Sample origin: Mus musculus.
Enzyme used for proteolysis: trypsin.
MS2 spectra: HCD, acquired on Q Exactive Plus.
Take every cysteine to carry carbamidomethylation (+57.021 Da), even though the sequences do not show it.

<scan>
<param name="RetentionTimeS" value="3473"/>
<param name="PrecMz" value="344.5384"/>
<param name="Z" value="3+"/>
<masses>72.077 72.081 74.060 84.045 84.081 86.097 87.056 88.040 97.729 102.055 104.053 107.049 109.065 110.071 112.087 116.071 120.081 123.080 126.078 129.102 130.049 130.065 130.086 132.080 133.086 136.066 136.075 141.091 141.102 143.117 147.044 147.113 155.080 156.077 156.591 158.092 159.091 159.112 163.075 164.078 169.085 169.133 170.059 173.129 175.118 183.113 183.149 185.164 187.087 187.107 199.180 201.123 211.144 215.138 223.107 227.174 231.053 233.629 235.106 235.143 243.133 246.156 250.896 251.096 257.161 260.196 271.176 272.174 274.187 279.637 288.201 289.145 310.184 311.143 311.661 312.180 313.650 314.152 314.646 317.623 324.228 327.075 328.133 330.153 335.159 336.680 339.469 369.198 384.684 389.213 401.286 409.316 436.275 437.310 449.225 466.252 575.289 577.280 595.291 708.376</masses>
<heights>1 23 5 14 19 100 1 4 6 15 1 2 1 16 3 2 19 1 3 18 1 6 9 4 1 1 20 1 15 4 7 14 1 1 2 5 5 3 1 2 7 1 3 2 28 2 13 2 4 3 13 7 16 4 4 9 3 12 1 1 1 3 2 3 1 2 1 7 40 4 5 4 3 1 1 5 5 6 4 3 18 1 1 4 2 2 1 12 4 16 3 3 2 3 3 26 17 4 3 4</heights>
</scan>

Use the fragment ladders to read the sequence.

The precursor appears at m/z 344.5384 with charge 3+; its neutral mass is 1030.593 Da.

y series | from C-terminus | start H2O + H+ (19.018):
y1 175.118: +156.100 = R
y2 312.180: +137.062 = H
y3 369.198: +57.018 = G
y4 466.252: +97.054 = P
y5 595.291: +129.039 = E
y6 708.376: +113.085 = L/I
Interval from the last y ion to the full peptide (MH+): 323.22 = a gap (residues unknown)

Reading from the N-terminal end, the b series starts at a proton (1.007):
b2 211.144: +210.137 = a gap that could be L/I + P
b3 324.228: +113.084 = L/I
b4 437.310: +113.082 = L/I

Together the steps give (210.137 Da)LLEPGHR, with each open stretch written as its mass. I and L are not distinguished.

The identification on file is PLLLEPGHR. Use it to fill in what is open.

Gap 210.137 -> PL (210.137)
The peptide's calculated mass is 1030.592 Da.

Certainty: 99%
Fragment assignments: {"y_1 +R": 175.118, "y_2 +H": 312.180, "y_2(2+)": 156.591, "y_3 +G": 369.198, "y_4 +P": 466.252, "y_4(2+)": 233.629, "y_5 +E": 595.291, "y_6 +L": 708.376, "b_2 +PL": 211.144, "b_3 +L": 324.228, "b_4 +L": 437.310, "y_1-NH3": 158.092, "y_4-NH3": 449.225, "y_5-H2O": 577.280, "y_5-H2O(2+)": 289.145, "a_2": 183.149, "a_4": 409.316, "imm E-H2O": 84.045, "imm L/I": 86.097, "imm E": 102.055, "imm H": 110.071, "imm R-NH3": 112.087}